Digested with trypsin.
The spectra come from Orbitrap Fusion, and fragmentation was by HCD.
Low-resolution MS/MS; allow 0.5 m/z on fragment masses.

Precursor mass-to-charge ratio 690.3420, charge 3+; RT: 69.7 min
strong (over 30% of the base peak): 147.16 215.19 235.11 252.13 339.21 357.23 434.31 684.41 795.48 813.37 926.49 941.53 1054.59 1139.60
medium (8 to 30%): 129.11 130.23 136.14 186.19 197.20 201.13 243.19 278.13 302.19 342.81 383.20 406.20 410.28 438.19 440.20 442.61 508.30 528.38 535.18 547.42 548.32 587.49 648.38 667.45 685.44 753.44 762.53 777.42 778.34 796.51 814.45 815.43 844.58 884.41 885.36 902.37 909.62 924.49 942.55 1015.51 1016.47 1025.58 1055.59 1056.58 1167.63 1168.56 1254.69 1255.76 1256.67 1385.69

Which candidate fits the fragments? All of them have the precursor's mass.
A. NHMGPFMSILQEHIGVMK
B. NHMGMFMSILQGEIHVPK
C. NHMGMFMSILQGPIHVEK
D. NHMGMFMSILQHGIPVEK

Candidate A, NHMGPFMSILQEHIGVMK.

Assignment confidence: almost certain
Labelled peaks: 147.16: y1, 278.13: y2, 434.31: y4, 547.42: y5, 684.41: y6, 813.37: y7, 941.53: y8, 1054.59: y9, 1167.63: y10, 1254.69: y11, 909.62: y16(2+), 252.13: b2, 383.20: b3, 440.20: b4, 902.37: b8, 1015.51: b9, 129.11: y1-18, 795.48: y7-18, 924.49: y8-17, 235.11: b2-17, 884.41: b8-18, 342.81: b6(2+) or y6(2+), 508.30: b9(2+) or b13(3+), 815.43: b7 or y14(2+), 1385.69: b12 or y12, 548.32: y5 13C, 685.44: y6 13C, 796.51: y7-18 13C, 814.45: y7 13C, 942.55: y8 13C, 1016.47: b9 13C, 1055.59: y9 13C, 1255.76: y11 13C